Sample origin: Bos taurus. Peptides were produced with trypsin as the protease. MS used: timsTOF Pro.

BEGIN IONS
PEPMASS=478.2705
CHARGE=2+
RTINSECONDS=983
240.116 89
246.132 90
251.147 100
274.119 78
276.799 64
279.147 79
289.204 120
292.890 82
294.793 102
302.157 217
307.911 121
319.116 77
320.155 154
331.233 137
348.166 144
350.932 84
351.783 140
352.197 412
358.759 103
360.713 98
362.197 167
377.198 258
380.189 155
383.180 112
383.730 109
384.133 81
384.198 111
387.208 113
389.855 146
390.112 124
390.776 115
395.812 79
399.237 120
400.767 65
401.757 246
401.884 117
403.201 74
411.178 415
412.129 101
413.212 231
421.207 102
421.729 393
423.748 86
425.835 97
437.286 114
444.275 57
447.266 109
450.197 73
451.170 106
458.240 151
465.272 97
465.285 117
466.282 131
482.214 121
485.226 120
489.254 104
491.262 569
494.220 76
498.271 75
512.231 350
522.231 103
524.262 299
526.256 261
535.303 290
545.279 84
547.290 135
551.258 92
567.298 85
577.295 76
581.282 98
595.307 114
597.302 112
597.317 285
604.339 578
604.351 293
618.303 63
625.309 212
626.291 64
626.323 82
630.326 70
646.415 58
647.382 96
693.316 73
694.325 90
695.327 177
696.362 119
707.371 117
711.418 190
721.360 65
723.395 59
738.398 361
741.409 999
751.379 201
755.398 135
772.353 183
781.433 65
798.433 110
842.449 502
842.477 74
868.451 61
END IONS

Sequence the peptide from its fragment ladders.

The precursor's neutral mass is 954.526 Da, given m/z 478.2705 and charge 2+.

Reading the y ions from the C-terminus, with water plus a proton (19.018) as the start:
y 331.233: +312.215 = tentatively R + R
y 491.262: +160.029 = C(+57.02)
y 604.351: +113.089 = L/I
y 741.409: +137.058 = H
y 842.449: +101.040 = T
Subtracting the last y ion from MH+: 113.08 = L/I

b series, N-terminal end first, starting from the mass of a proton (1.007):
b 352.197: +351.190 = a gap of unknown composition
b 465.285: +113.088 = L/I
b 625.309: +160.024 = C(+57.02)
b 738.398: +113.089 = L/I
End of the b ladder to MH+ - H2O: 199.13 = possibly A + K (order not shown)

What the steps support is LTHLC(+57.02)L[gap 199.13]; they leave the rest open. Mass does not tell L from I, so L stands for either.

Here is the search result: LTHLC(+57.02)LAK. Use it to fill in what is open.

199.13 Da is AK, whose residues add up to 199.132.
Peptide mass: 954.532 Da (calculated).

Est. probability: 99%
Ion assignments:
331.23 y3
491.26 y4
246.13 y4^2+
604.35 y5
741.41 y6
842.45 y7
421.73 y7^2+
352.20 b3
465.29 b4
625.31 b5
738.40 b6
413.21 y7-17^2+
447.27 b4-18
437.29 a4
597.32 a5
387.21 int LC(+57.02)L
411.18 int HLC(+57.02)
458.24 int LC(+57.02)LA
512.23 int THLC(+57.02)
524.26 int HLC(+57.02)L